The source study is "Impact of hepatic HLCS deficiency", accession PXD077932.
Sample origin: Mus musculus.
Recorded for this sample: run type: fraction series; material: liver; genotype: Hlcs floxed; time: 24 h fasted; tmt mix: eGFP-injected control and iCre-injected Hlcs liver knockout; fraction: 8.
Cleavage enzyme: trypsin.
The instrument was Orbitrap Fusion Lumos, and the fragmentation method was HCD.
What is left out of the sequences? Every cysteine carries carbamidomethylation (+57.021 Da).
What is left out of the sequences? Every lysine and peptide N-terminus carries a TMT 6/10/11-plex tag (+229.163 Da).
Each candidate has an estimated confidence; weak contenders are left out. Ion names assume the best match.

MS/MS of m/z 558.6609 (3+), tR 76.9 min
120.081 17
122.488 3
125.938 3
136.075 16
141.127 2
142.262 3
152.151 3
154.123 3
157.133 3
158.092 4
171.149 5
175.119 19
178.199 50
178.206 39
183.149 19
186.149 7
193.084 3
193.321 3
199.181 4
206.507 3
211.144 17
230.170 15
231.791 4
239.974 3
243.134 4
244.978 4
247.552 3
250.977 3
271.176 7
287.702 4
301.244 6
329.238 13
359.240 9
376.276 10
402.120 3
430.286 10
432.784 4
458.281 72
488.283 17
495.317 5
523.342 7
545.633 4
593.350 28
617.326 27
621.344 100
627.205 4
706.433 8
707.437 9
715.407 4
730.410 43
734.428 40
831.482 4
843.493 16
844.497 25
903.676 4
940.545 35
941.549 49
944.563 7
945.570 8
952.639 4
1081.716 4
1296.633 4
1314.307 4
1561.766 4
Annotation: {"175.119": "y(1) +R", "359.240": "y(3) +AL", "488.283": "y(4) +E", "617.326": "y(5) +E", "730.410": "y(6) +L", "843.493": "y(7) +L", "940.545": "y(8) +P", "329.238": "b(1) +V", "458.281": "b(2) +E", "621.344": "b(3) +Y", "734.428": "b(4) +I", "831.482": "b(5) +P", "944.563": "b(6) +L", "158.092": "y(1)-NH3", "271.176": "y(2)-NH3", "301.244": "a(1)", "430.286": "a(2)", "593.350": "a(3)", "706.433": "a(4)", "183.149": "internal IP-CO", "211.144": "internal IP", "243.134": "internal LE", "136.075": "imm(Y)", "230.170": "tag ion"}
ID: VEYIPLLEEALR
Posterior probability: 0.99
Competing matches: none close
Elemental formula: C75[13C]4H129N16[15N]O22
Mass error: +0.4 ppm
Share of listed intensity explained: 62%
Cleavages seen: 10 of 11
Precursor neutral mass: 1672.961 Da